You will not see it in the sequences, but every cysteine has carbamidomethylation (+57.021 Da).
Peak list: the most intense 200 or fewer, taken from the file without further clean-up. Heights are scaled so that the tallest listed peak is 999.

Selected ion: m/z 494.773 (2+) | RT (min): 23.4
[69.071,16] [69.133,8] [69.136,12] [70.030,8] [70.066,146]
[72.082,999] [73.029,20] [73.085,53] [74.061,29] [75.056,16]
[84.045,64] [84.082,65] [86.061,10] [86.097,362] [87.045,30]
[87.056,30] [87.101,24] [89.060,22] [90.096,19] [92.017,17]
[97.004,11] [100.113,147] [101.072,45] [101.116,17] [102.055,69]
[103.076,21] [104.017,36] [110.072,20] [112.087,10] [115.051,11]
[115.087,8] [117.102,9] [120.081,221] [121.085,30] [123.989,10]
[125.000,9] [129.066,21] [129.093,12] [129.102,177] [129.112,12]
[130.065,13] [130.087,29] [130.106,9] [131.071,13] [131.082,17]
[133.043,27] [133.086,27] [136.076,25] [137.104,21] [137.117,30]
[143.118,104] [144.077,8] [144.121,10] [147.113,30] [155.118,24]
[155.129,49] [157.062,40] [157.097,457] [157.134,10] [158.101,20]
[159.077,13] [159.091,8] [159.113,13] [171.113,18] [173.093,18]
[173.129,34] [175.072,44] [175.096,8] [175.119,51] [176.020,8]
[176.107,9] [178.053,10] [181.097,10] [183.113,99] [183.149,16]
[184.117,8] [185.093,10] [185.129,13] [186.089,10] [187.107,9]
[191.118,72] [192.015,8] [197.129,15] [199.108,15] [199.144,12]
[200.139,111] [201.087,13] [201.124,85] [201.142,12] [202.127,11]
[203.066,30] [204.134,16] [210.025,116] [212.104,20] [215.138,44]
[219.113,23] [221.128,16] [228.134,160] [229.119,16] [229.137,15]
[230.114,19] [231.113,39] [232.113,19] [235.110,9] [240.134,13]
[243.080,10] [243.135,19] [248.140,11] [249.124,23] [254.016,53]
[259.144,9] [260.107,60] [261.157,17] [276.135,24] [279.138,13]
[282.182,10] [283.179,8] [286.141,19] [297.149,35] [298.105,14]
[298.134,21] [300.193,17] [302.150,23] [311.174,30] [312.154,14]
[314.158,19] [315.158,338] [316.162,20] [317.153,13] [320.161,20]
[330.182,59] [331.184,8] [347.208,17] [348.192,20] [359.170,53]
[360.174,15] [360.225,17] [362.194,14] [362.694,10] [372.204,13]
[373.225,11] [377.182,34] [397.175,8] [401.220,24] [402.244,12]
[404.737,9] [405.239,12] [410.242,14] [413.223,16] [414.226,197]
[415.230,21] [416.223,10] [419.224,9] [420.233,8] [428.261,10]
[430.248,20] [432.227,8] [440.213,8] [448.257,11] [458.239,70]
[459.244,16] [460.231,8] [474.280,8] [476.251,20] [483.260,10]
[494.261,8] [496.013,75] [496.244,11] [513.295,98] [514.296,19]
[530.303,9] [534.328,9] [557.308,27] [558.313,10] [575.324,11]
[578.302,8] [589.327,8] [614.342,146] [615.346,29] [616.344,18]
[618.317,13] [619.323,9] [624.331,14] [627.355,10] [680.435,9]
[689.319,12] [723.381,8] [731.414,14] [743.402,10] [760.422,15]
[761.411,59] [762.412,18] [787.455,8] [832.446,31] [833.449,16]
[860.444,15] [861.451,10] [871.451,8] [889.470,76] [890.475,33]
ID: VGAFTVVCK(+8) (prob. 99%)
Mods: a heavy SILAC label on K9; Calculated mass: 987.5303 Da; Share of listed intensity explained: 59%; Protein's organism: Mus musculus; Order not fixed by the main ion series: none
Matched peaks:
m/z 72.082: immonium V
m/z 73.085: immonium V iso1
m/z 74.061: immonium T
m/z 101.072: int. GA-CO
m/z 120.081: immonium F
m/z 121.085: immonium F iso1
m/z 129.066: int. GA
m/z 129.102: a(2)
m/z 133.043: immonium C(cam)
m/z 137.117: y(1)-H2O
m/z 155.129: y(1)
m/z 157.097: b(2)
m/z 158.101: b(2) iso1
m/z 173.129: int. TV-CO
m/z 183.113: int. TV-H2O
m/z 184.117: int. TV-H2O iso1
m/z 191.118: int. AF-CO
m/z 199.144: int. VV
m/z 200.139: a(3)
m/z 201.124: int. TV
m/z 201.142: a(3) iso1
m/z 202.127: int. TV iso1
m/z 219.113: int. AF
m/z 221.128: int. FT-CO
m/z 228.134: b(3)
m/z 229.137: b(3) iso1
m/z 231.113: int. FT-H2O
m/z 232.113: int. VC-CO
m/z 249.124: int. FT
m/z 260.107: int. VC
m/z 276.135: int. GAF
m/z 282.182: int. TVV-H2O
m/z 297.149: y(2)-H2O
m/z 298.134: y(2)-NH3
m/z 300.193: int. TVV
m/z 302.150: int. AFT-H2O
m/z 315.158: y(2)
m/z 316.162: y(2) iso1
m/z 320.161: int. AFT
m/z 330.182: int. FTV-H2O
m/z 331.184: int. FTV-H2O iso1
m/z 348.192: int. FTV
m/z 372.204: y(6)-H2O 2+
m/z 377.182: int. GAFT
m/z 414.226: y(3)
m/z 415.230: y(3) iso1
m/z 448.257: a(5)
m/z 458.239: b(5)-H2O
m/z 459.244: b(5)-H2O iso1
m/z 476.251: b(5)
m/z 513.295: y(4)
m/z 514.296: y(4) iso1
m/z 557.308: b(6)-H2O
m/z 558.313: b(6)-H2O iso1
m/z 575.324: b(6)
m/z 614.342: y(5)
m/z 615.346: y(5) iso1
m/z 743.402: y(6)-H2O
m/z 761.411: y(6)
m/z 762.412: y(6) iso1
m/z 832.446: y(7)
m/z 833.449: y(7) iso1
m/z 871.451: y(8)-H2O
m/z 889.470: y(8)
m/z 890.475: y(8) iso1

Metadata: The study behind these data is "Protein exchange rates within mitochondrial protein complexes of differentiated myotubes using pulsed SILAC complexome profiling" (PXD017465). Sampled organism(s): Mus musculus. Differentiated mouse C2C12 myotubes were pulse-labelled with heavy SILAC amino acids for 6 or 7 hours. Mitochondrial complexes were separated by blue native PAGE and the gel was cut into 48 slices, to measure protein exchange rates within mitochondrial complexes. Conditions of this sample: strain: C2C12; material: differentiated myotubes, mitochondrial fraction; treatment: pulsed SILAC heavy arginine and lysine; time: 6 hours labelling. Enzyme: trypsin. These are HCD spectra acquired on Q Exactive.